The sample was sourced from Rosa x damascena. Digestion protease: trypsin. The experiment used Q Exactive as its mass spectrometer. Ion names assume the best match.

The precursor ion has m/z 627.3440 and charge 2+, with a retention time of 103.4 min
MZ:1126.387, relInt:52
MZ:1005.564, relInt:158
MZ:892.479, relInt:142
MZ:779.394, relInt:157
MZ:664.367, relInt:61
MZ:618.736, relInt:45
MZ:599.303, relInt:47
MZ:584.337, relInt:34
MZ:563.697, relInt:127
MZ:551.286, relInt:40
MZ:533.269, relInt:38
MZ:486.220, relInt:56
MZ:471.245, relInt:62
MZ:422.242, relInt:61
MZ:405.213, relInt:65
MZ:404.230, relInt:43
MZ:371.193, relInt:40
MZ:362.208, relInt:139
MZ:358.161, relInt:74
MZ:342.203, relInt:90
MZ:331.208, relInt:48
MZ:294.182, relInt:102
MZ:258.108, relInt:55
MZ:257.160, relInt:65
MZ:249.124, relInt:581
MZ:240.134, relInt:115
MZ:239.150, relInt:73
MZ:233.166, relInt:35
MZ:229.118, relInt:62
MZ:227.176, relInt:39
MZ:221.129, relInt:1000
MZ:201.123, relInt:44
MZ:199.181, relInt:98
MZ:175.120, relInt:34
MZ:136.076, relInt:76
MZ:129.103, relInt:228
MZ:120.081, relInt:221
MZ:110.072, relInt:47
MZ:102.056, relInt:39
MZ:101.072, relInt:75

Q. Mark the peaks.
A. {"y2 +KF": 294.182, "y3 +Q": 422.242, "y4 +E": 551.286, "y5 +L": 664.367, "y6 +D": 779.394, "y7 +I": 892.479, "y8 +L": 1005.564, "b2 +TF": 249.124, "b3 +L": 362.208, "y3-18": 404.230, "y3-17": 405.213, "y4-18": 533.269, "a2": 221.129, "int LI-28": 199.181, "int ID-28": 201.123, "int LI": 227.176, "int ID": 229.118, "int QK": 257.160, "int EQ": 258.108, "int LID": 342.203, "int DLE": 358.161, "int LEQ": 371.193, "int IDLE": 471.245, "int DLEQ": 486.220, "imm Q": 101.072, "imm E": 102.056, "imm F": 120.081}

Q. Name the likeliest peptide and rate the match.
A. TFLIDLEQKF, 99%

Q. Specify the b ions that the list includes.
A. b2 and b3.

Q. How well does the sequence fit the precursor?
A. Calculated m/z 627.3424 implies an error of +2.5 ppm.

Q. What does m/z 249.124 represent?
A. That peak, m/z 249.124, is b2: the first 2 residues (TF), charge 1+.

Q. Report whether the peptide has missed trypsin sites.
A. It contains 1, located after K9.